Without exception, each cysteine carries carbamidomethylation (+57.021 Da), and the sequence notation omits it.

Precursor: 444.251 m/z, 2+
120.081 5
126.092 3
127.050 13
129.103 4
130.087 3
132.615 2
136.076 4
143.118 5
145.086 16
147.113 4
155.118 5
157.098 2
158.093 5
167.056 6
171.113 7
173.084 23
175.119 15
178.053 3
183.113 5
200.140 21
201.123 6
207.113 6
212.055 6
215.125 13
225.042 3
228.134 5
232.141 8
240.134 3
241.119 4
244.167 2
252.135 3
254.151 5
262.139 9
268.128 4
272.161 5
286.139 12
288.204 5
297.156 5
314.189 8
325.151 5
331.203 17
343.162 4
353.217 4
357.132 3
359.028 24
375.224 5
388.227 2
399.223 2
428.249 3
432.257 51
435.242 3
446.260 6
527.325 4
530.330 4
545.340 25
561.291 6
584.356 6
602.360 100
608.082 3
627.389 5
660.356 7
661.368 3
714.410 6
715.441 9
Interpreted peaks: 129.103 = VG-CO internal, 143.118 = LG-CO internal, 157.098 = VG internal, 158.093 = y1-NH3, 171.113 = LG internal, 175.119 = y1, 183.113 = TV-H2O internal, 201.123 = TV internal, 232.141 = y2, 254.151 = GLT-H2O internal, 268.128 = b3-H2O, 272.161 = GLT internal, 286.139 = b3, 325.151 = b4-H2O, 343.162 = b4, 399.223 = DLGL internal, 432.257 = y4, 435.242 = precursor-H2O++, 527.325 = y5-H2O, 545.340 = y5, 584.356 = y6-H2O, 602.360 = y6, 715.441 = y7
Candidates, best first:
1. GDLGLTVGR, probability 99%
Elemental formula: C37H66N12O13 | Calculated monoisotopic mass: 886.4872 Da | Residues the ladder does not order: G1-D2, T6-V7

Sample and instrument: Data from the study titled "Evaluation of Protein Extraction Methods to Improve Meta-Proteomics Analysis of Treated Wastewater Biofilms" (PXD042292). enzyme=trypsin. Instrument: Q Exactive HF.